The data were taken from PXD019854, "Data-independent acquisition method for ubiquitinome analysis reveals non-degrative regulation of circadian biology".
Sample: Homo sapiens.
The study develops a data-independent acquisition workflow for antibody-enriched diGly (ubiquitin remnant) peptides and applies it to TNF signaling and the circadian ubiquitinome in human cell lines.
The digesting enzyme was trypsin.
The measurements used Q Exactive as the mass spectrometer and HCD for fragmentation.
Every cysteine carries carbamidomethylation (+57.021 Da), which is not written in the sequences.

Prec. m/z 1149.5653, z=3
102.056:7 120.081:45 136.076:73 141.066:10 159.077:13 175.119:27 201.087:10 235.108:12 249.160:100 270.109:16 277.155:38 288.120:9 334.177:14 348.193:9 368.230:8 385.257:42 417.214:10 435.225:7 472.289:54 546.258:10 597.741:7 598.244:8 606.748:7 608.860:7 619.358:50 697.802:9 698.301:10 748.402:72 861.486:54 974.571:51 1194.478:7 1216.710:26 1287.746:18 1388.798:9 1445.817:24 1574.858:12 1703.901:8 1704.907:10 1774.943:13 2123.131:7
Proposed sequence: YIGTEGGGM[+15.9949]DQSISFLAEEGTAK[+114.0429]LIEFSPLR, probability 0.99
Mods: oxidation on M9 and a diglycine remnant of ubiquitin on K23
Explained intensity: 95%
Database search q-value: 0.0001
Species: Homo sapiens
Residues the ladder does not order: Y1-I2, E5-L16, P29-L30
Labelled peaks: 102.056 [imm. E] | 120.081 [imm. F] | 136.076 [imm. Y] | 141.066 [internal GT-H2O] | 159.077 [internal GT] | 175.119 [y1] | 201.087 [internal AE] | 235.108 [internal SF] | 249.160 [a2] | 270.109 [internal GTE-H2O] | 277.155 [b2] | 288.120 [internal GTE] | 334.177 [b3] | 348.193 [internal ISF] | 368.230 [y3-NH3] | 385.257 [y3] | 417.214 [b4-H2O] | 435.225 [b4] | 472.289 [y4] | 546.258 [b5-H2O] | 608.860 [y9 2+] | 619.358 [y5] | 748.402 [y6] | 861.486 [y7] | 974.571 [y8] | 1194.478 [b12-H2O] | 1216.710 [y9] | 1287.746 [y10] | 1388.798 [y11] | 1445.817 [y12] | 1574.858 [y13] | 1703.901 [y14] | 1704.907 [y14 13C] | 1774.943 [y15]